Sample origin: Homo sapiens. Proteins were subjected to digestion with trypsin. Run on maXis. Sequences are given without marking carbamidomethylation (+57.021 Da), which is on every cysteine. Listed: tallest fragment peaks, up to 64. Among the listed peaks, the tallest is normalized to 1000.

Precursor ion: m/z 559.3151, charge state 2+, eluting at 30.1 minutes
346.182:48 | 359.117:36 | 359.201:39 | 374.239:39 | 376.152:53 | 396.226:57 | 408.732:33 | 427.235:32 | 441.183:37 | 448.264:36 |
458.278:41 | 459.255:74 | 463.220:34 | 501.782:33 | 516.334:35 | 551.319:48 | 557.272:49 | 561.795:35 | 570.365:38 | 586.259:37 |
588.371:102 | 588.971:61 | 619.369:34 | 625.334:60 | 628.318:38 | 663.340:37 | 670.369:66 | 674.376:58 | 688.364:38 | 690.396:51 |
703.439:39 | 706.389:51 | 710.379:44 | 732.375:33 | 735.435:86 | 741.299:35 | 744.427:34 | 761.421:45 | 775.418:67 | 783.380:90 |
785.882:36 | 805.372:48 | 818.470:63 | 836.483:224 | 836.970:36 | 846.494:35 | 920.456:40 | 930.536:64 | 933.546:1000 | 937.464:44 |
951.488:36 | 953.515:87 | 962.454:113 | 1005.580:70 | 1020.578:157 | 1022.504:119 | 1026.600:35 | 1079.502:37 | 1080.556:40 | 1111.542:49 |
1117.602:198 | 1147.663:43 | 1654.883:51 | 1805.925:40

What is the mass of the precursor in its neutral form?
1116.616 Da [(m/z − 1.00728) × 2].

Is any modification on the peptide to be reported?
Nope.

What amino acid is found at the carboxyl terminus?
Lysine (K).

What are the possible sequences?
{"PSPTFLTQVK": "secure, 99%"}

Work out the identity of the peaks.
y3 at 374.239, y5 at 588.371, y6 at 735.435, y7 at 836.483, y8 at 933.546, y9 at 1020.578, y5-H2O at 570.365, y7-H2O at 818.470, y9-H2O 2+ at 501.782, b6-H2O at 625.334, b9-H2O at 953.515, internal-PTFLTQ at 688.364

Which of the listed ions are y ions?
y3, y5, y6, y7, y8 and y9.

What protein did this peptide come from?
Apolipoprotein C-II (APOC2, P02655), residues 32 to 41.